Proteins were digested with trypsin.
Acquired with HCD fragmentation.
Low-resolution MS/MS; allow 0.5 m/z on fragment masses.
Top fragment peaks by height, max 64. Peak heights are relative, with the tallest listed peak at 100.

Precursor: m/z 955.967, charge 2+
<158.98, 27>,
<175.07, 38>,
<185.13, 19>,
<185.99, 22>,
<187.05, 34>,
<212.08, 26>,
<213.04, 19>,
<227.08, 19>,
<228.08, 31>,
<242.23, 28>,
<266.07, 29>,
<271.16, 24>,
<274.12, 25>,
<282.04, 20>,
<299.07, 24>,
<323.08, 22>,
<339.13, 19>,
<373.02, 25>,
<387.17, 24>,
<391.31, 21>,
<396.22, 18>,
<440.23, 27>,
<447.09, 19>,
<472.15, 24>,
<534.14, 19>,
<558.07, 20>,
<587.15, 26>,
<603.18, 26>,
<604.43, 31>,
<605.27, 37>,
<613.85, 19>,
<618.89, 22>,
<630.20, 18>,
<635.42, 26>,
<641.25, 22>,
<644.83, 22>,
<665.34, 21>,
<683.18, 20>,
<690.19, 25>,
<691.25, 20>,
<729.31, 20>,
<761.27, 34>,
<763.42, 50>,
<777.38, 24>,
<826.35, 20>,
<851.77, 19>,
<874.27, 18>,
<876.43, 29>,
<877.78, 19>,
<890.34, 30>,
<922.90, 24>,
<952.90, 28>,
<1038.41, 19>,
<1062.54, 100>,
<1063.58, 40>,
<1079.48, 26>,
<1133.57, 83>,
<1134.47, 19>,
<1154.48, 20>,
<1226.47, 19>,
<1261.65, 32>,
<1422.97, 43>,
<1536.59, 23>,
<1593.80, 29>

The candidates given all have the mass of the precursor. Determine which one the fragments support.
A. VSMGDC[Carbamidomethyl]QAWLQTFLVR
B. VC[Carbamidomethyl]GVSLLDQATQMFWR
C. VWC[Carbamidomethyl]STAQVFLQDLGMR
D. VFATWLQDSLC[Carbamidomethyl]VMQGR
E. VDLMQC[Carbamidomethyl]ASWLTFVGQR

A, namely VSMGDC[Carbamidomethyl]QAWLQTFLVR.

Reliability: confident
Assigned peaks:
175.07 → y1
187.05 → b2
274.12 → y2
387.17 → y3
472.15 → b5-H2O
534.14 → y4
635.42 → y5
761.27 → b7-NH3
763.42 → y6
876.43 → y7
1062.54 → y8
1063.58 → y8 isotope
1133.57 → y9
1134.47 → y9 isotope
1261.65 → y10
1536.59 → y12
1593.80 → y13